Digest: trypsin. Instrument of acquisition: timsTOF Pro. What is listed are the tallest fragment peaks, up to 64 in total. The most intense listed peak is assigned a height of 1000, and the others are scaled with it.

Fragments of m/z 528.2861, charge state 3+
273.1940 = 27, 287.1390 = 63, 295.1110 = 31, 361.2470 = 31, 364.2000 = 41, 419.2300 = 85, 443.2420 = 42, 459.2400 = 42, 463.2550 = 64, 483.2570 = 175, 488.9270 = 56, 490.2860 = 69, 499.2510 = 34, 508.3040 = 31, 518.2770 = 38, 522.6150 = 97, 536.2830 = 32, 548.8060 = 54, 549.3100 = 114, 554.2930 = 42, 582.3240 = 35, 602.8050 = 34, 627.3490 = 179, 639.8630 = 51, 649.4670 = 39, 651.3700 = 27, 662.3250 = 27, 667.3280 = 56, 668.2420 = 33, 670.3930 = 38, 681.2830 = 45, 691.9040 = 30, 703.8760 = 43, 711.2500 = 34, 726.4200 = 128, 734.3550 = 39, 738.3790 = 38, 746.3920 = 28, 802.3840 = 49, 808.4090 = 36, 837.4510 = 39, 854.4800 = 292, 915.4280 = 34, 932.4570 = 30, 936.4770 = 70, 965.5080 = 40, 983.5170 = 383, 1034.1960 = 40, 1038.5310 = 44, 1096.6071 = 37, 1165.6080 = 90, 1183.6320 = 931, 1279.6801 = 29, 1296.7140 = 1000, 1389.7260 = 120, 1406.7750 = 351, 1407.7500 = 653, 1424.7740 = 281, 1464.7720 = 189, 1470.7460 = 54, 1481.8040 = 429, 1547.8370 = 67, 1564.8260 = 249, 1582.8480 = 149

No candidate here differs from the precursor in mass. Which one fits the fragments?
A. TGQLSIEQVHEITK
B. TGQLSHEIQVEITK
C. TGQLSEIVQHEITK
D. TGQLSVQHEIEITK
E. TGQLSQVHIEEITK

Chosen: A (TGQLSIEQVHEITK).

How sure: secure
Fragment ions: 1296.7140 [y11] | 1183.6320 [y10] | 1407.7500 [y12-NH3] | 1481.8040 [y13] | 983.5170 [y8] | 1406.7750 [y12-H2O] | 854.4800 [y7] | 1424.7740 [y12] | 1464.7720 [y13-NH3] | 627.3490 [y5] | 483.2570 [y8-H2O(2+)] | 1582.8480 [p] | 726.4200 [y6] | 522.6150 [p-NH3(3+)] | 1165.6080 [y10-H2O] | 419.2300 [y7-NH3(2+)] | 490.2860 [y4] | 287.1390 [b3] | 548.8060 [y9(2+)] | 639.8630 [y11-H2O(2+)] | 703.8760 [y12-H2O(2+)] | 965.5080 [y8-H2O] | 837.4510 [y7-NH3] | 1096.6071 [y9] | 582.3240 [b6-H2O] | 602.8050 [b11-H2O(2+)] | 361.2470 [y3] | 1279.6801 [y11-NH3]